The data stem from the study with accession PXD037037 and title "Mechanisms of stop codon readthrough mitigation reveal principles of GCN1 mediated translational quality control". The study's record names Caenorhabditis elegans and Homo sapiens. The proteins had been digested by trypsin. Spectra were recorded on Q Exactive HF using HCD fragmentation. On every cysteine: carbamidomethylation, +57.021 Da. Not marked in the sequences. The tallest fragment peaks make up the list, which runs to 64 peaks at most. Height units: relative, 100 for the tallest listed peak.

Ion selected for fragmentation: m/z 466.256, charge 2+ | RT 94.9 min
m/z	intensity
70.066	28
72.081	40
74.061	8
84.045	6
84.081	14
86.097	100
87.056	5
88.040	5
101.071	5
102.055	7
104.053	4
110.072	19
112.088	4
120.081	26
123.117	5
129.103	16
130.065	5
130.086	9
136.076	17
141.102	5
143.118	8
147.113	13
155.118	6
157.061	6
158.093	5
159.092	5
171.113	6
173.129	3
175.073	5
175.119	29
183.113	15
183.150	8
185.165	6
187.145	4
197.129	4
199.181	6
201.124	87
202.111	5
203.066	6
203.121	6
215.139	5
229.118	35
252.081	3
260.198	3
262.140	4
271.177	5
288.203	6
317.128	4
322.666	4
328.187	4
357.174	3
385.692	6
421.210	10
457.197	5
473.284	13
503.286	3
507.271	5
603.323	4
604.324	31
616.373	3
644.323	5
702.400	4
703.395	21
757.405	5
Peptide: DLVMNALR (98%)
Molecular formula: C39H70N12O12S
Calculated monoisotopic mass: 930.4957 Da
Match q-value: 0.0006
Protein: AFG3-like protein spg-7 (spg-7, Q9N3T5)
Residues: 688-695
Species: Caenorhabditis elegans
Order not fixed by the main ion series: D1-L2, N5-A6
Ion assignments:
70.066	28	n/a
72.081	40	immonium V
74.061	8	n/a
84.045	6	n/a
84.081	14	n/a
86.097	100	immonium L/I
87.056	5	immonium N
88.040	5	a1
101.071	5	n/a
102.055	7	n/a
104.053	4	immonium M
110.072	19	n/a
112.088	4	immonium R-NH3
120.081	26	n/a
123.117	5	n/a
129.103	16	n/a
130.065	5	n/a
130.086	9	n/a
136.076	17	n/a
141.102	5	n/a
143.118	8	n/a
147.113	13	n/a
155.118	6	n/a
157.061	6	n/a
158.093	5	y1-NH3
159.092	5	n/a
171.113	6	n/a
173.129	3	n/a
175.073	5	n/a
175.119	29	y1
183.113	15	n/a
183.150	8	n/a
185.165	6	n/a
187.145	4	n/a
197.129	4	n/a
199.181	6	n/a
201.124	87	a2
202.111	5	n/a
203.066	6	n/a
203.121	6	n/a
215.139	5	n/a
229.118	35	b2
252.081	3	n/a
260.198	3	n/a
262.140	4	n/a
271.177	5	y2-NH3
288.203	6	y2
317.128	4	internal MNA
322.666	4	n/a
328.187	4	b3
357.174	3	n/a
385.692	6	n/a
421.210	10	n/a
457.197	5	n/a
473.284	13	y4
503.286	3	n/a
507.271	5	n/a
603.323	4	n/a
604.324	31	y5
616.373	3	n/a
644.323	5	n/a
702.400	4	n/a
703.395	21	y6
757.405	5	n/a